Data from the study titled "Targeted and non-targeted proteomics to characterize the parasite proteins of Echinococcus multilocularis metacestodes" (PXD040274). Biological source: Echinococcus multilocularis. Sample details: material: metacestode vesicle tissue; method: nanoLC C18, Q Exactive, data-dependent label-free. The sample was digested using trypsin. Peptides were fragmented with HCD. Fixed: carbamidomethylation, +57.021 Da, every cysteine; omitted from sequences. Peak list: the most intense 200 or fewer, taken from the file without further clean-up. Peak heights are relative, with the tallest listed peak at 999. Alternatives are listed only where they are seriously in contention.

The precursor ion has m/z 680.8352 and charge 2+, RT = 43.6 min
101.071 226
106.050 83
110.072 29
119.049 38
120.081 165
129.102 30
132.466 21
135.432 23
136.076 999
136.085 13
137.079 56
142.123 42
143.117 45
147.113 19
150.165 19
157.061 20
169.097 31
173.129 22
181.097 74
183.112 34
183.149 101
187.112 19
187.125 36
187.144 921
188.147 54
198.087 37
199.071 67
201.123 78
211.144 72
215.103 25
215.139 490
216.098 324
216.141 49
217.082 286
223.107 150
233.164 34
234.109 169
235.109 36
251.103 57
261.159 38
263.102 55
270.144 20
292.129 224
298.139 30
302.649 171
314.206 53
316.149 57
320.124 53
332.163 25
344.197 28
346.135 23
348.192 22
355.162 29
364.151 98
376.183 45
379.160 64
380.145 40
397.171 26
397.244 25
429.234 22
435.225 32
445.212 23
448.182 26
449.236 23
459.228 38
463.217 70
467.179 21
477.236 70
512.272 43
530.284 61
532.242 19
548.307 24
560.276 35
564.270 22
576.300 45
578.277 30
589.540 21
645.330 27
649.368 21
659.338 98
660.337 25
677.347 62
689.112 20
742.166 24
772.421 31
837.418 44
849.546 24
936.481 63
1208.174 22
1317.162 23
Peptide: TIVTDFLSSYQS
Confidence: 0.99
Molecular formula: C61H93N13O22
Calculated monoisotopic mass: 1359.6558 Da
Share of listed intensity explained: 76%
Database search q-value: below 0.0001
Source protein: ATP synthase subunit alpha (EmuJ_000720500, A0A068Y4E4)
Position in protein: 535-546
Species: Echinococcus multilocularis
Neutral mass: 1359.656 Da
Peak annotations: 101.07 is immonium Q; 106.05 is y(1); 120.08 is immonium F; 136.08 is immonium Y; 137.08 is immonium Y iso1; 173.13 is int(VT-28); 183.11 is int(VT-18); 187.14 is a(2); 188.15 is a(2) iso1; 201.12 is int(VT); 215.14 is b(2); 216.10 is y(2)-18; 216.14 is b(2) iso1; 217.08 is y(2)-17; 223.11 is int(SY-28); 233.16 is int(FL-28); 234.11 is y(2); 235.11 is int(DF-28); 251.10 is int(SY); 261.16 is int(FL); 263.10 is int(DF); 292.13 is int(YQ); 298.14 is int(VTD-18); 314.21 is b(3); 316.15 is int(VTD); 348.19 is int(FLS); 364.15 is int(TDF); 379.16 is y(3)-18; 380.15 is y(3)-17; 397.17 is y(3); 397.24 is b(4)-18; 429.23 is int(IVTD); 435.23 is int(FLSS); 463.22 is int(VTDF); 467.18 is y(4)-17; 477.24 is int(TDFL); 512.27 is b(5)-18; 530.28 is b(5); 659.34 is b(6)-18; 660.34 is b(6)-18 iso1; 677.35 is b(6); 772.42 is b(7)-18